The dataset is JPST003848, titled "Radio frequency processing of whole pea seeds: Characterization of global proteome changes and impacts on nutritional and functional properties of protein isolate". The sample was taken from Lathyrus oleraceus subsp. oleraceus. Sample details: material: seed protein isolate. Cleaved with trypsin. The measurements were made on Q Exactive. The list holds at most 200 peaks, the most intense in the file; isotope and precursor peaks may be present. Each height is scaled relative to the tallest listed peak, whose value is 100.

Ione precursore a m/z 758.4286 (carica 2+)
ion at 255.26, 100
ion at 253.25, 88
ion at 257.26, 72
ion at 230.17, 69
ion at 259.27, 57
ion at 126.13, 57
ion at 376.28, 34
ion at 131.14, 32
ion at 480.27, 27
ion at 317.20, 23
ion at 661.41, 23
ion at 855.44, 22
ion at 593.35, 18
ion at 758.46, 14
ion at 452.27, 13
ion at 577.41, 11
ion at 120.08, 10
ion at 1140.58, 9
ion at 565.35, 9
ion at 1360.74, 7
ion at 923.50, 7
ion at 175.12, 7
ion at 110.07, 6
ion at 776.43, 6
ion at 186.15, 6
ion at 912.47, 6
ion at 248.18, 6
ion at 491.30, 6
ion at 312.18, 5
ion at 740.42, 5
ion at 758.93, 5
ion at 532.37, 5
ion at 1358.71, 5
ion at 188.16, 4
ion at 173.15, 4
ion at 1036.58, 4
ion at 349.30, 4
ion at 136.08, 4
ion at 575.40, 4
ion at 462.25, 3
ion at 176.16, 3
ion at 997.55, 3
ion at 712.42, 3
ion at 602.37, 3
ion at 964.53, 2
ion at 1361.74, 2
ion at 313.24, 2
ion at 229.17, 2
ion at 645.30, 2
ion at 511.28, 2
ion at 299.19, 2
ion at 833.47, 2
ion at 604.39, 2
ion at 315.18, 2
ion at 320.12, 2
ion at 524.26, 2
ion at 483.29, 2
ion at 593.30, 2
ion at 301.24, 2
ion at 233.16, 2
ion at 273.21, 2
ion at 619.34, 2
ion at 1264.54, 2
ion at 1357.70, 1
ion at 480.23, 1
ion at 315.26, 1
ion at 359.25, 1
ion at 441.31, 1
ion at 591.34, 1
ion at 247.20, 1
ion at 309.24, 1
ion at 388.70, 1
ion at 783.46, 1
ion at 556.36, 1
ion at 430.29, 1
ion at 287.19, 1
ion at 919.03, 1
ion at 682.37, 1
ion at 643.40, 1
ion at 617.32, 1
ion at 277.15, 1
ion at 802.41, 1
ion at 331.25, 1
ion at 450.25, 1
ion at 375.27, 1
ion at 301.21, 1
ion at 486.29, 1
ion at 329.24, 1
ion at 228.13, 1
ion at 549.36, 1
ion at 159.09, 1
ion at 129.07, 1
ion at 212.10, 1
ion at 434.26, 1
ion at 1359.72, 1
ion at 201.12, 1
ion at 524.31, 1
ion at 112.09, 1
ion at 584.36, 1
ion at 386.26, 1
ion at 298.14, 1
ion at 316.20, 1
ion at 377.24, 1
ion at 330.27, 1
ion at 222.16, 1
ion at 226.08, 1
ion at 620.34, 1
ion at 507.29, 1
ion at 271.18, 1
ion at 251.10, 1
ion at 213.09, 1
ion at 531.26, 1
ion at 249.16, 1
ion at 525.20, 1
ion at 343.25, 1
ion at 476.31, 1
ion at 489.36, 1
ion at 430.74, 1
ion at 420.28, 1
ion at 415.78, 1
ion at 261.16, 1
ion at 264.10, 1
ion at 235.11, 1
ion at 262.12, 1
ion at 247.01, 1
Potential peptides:
1. [+229.1629]-SYLFDGLDK[+229.1629] (99%)
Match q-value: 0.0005
Observed mass: 1514.843 Da
Peptide ends: one end was not made by the enzyme
Fragment annotation: 376.28 [y1], 491.30 [y2], 604.39 [y3], 661.41 [y4], 776.43 [y5], 923.50 [y6], 462.25 [y6^2], 1036.58 [y7], 317.20 [b1], 480.27 [b2], 593.35 [b3], 740.42 [b4], 855.44 [b5], 912.47 [b6], 1140.58 [b8], 359.25 [y1-NH3], 643.40 [y4-H2O], 452.27 [a2], 565.35 [a3], 712.42 [a4], 320.12 [int FDG], 120.08 [imm. F], 136.08 [imm. Y], 230.17 [tag ion], 126.13 [tag reporter], 131.14 [tag reporter]